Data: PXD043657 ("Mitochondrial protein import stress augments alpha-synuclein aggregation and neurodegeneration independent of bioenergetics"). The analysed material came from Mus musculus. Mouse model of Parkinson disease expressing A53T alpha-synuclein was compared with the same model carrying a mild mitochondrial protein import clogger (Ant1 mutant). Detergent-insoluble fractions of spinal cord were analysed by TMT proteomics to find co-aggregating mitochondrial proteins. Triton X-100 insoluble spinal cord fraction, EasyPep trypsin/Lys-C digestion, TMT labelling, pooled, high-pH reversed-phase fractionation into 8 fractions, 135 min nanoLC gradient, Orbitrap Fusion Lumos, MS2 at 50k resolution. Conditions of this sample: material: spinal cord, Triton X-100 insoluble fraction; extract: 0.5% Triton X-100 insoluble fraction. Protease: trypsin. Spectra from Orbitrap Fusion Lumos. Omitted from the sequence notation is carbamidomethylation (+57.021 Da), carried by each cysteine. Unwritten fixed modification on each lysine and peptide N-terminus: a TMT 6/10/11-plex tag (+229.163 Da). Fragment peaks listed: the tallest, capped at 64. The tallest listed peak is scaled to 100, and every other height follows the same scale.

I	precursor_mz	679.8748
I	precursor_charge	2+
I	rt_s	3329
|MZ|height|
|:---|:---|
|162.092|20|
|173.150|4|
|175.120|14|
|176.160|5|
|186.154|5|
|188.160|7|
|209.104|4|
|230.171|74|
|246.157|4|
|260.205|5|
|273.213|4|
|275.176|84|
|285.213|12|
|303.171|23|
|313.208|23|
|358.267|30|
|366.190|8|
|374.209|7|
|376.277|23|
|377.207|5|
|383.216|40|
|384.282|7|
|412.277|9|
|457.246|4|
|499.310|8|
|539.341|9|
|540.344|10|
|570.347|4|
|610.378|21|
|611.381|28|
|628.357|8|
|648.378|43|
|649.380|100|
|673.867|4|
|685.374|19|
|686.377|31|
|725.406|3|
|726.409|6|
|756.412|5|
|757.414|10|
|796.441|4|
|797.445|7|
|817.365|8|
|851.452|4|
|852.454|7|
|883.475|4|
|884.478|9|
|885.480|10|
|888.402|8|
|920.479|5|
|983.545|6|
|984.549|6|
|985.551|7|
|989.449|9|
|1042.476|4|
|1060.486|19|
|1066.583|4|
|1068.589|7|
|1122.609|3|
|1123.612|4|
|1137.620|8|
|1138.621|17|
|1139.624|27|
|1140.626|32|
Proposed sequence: M[Oxidation]VSADAYK
Conf.: fairly high, 90%
PTMs: oxidation on M1
Elemental formula: C54[13C]8H101N11[15N]2O18S
Calculated mass: 1357.7317 Da
Precursor error: +2.4 ppm
Bond coverage: 7 of 7
From protein: 2',3'-cyclic-nucleotide 3'-phosphodiesterase (Cnp, P16330)
Residues: 80-87
Organism: Mus musculus
Order not fixed by the main ion series: none
Peak identities:
whole tag	230.171
y1-H2O	358.267
y1	376.277
b1	377.207
b2-CH4SO	412.277
b3-CH4SO	499.310
y2	539.341
b4-CH4SO	570.347
y3	610.378
b5-CH4SO	685.374
y4	725.406
b6-CH4SO	756.412
y5	796.441
y6	883.475